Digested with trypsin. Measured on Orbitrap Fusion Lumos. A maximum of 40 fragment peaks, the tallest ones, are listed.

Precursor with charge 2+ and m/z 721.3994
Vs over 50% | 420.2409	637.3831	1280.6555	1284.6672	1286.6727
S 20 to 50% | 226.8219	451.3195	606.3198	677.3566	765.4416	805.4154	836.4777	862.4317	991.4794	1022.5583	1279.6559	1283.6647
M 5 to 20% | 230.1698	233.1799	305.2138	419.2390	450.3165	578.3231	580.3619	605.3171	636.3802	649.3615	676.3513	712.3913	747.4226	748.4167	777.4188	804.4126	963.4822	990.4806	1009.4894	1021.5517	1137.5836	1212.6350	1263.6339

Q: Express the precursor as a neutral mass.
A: 1440.784 Da [(m/z − 1.00728) × 2].

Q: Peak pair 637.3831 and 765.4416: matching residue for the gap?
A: The step is 128.0585; glutamine (Q) has residue mass 128.0586 and matches it.

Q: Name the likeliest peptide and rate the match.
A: (tmtpro)-DWAQGEK(tmtpro) [99%]

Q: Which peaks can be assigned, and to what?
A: {"y1+": 451.3195, "y2+": 580.3619, "y3+": 637.3831, "y4+": 765.4416, "y5+": 836.4777, "y6+": 1022.5583, "b1+": 420.2409, "b2+": 606.3198, "b3+": 677.3566, "b4+": 805.4154, "b5+": 862.4317, "b6+": 991.4794, "y4-NH3+": 748.4167, "a2+": 578.3231, "a3+": 649.3615, "a4+": 777.4188, "a6+": 963.4822, "precursor-H2O++": 712.3913, "cleaved tag": 305.2138}

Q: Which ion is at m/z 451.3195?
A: Peak m/z 451.3195 -> y1+: the last residue (K), charge 1+.

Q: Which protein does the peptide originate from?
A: Prepilin-type N-terminal cleavage/methylation domain-containing protein (Bd2725, Q6MJP5), residues 134 to 140.